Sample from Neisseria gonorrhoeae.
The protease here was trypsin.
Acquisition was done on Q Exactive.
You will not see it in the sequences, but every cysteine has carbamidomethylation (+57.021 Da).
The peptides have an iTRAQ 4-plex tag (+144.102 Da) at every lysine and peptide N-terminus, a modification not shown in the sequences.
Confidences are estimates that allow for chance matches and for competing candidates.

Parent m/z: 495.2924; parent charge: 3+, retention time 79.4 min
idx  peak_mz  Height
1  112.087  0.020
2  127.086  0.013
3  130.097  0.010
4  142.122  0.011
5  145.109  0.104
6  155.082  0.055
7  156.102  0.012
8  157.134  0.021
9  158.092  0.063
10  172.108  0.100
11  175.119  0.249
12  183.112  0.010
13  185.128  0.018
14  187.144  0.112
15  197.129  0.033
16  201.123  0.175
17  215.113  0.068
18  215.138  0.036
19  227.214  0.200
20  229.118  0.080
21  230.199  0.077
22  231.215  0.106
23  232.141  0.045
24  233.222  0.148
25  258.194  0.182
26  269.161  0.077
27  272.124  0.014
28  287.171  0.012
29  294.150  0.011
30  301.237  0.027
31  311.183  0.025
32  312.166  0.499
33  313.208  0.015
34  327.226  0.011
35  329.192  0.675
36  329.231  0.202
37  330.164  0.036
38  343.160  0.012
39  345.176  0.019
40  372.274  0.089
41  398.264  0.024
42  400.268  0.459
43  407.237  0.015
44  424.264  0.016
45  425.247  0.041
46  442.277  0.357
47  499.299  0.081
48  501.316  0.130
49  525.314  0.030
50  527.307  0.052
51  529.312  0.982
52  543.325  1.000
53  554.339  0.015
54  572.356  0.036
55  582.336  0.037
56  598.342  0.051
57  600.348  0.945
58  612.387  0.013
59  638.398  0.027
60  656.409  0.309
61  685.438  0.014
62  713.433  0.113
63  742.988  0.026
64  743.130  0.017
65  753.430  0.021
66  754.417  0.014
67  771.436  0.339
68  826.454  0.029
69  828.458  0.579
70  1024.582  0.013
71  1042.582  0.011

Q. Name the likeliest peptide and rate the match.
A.
1) LAAEALDITLPGR (confidence 0.99)

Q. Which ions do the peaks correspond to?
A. imm R-17 = 112.087, internal PG-28 = 127.086, cleaved tag = 145.109, internal PG = 155.082, internal AL-28 = 157.134, y1-17 = 158.092, y1 = 175.119, internal AL = 185.128, internal IT-28 = 187.144, internal IT-18 = 197.129, internal LD-28 = 201.123, y2-17 = 215.113, internal IT = 215.138, internal LD = 229.118, a1 = 230.199, y2 = 232.141, b1 = 258.194, internal AAE = 272.124, a2 = 301.237, y3-18 = 311.183, y3-17 = 312.166, y3 = 329.192, b2 = 329.231, internal DIT = 330.164, internal AAEA = 343.160, a3 = 372.274, b3 = 400.268, y4-18 = 424.264, y4-17 = 425.247, y4 = 442.277, a4 = 501.316, y5-18 = 525.314, b4 = 529.312, y5 = 543.325, a5 = 572.356, b5-18 = 582.336, b5 = 600.348, y6-18 = 638.398, y6 = 656.409, a6 = 685.438, b6 = 713.433, y7-18 = 753.430, y7-17 = 754.417, y7 = 771.436, b7 = 828.458, b9-18 = 1024.582, b9 = 1042.582

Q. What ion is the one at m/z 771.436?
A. Identity of m/z 771.436: y7 - the last 7 residues (DITLPGR), charge 1+.

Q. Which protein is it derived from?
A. Phenylalanine--tRNA ligase alpha subunit (pheS, Q5F9U0), residues 89 to 101.

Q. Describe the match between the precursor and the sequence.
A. From the calculated m/z, 495.2915, an error of +1.7 ppm follows.

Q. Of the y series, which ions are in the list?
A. y1, y2, y3, y4, y5, y6 and y7.